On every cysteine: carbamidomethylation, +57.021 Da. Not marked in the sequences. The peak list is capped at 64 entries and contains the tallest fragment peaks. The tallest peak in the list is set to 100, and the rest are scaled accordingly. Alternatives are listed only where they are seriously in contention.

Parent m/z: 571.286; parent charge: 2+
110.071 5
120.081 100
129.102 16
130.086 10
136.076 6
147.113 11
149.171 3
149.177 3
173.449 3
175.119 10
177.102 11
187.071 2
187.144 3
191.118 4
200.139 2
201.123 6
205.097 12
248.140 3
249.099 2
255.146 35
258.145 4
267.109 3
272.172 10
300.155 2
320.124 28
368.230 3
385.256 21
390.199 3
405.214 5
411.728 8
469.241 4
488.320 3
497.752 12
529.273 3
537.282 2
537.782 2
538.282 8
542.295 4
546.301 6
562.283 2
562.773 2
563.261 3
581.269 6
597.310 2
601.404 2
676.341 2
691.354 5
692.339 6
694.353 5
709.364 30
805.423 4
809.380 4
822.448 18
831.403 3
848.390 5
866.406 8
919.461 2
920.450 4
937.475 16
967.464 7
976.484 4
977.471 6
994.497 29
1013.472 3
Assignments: {"y1 +K": 147.113, "y3 +NE": 390.199, "y4 +R": 546.301, "y5 +Y": 709.364, "y6 +I": 822.448, "y6^2+": 411.728, "y7 +D": 937.475, "y7^2+": 469.241, "y8 +G": 994.497, "y8^2+": 497.752, "b2 +FG": 205.097, "b3 +D": 320.124, "y1-18": 129.102, "y1-17": 130.086, "y2-18": 258.145, "y4-17": 529.273, "y5-18": 691.354, "y5-17": 692.339, "y6-17": 805.423, "y7-18": 919.461, "y7-17": 920.450, "y8-18": 976.484, "y8-17": 977.471, "a2": 177.102, "precursor-18^2+": 562.283, "precursor-17^2+": 562.773, "int YRNE": 563.261, "immonium F": 120.081, "immonium Y": 136.076}
Candidates:
1. FGDIYRNEK (confidence 99%)
Mods: none
Calculated mass: 1140.5564 Da
Explained intensity: 65%
Bonds covered: 7 of 8
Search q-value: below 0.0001
Protein match: Glutathione hydrolase proenzyme (ggt, D5REB7)
Location: 195-203
Taxon: Fusobacterium nucleatum
Order not fixed by the main ion series: N7-E8

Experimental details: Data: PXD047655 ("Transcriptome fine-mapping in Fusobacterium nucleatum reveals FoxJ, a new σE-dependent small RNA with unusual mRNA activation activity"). The sample was taken from Fusobacterium nucleatum subsp. nucleatum ATCC 23726. Sample details: strain: ATCC 23726; material: cells; genome: NZ_CP028109.1. Proteins were digested with trypsin. The spectra come from Orbitrap Fusion, and fragmentation was by HCD.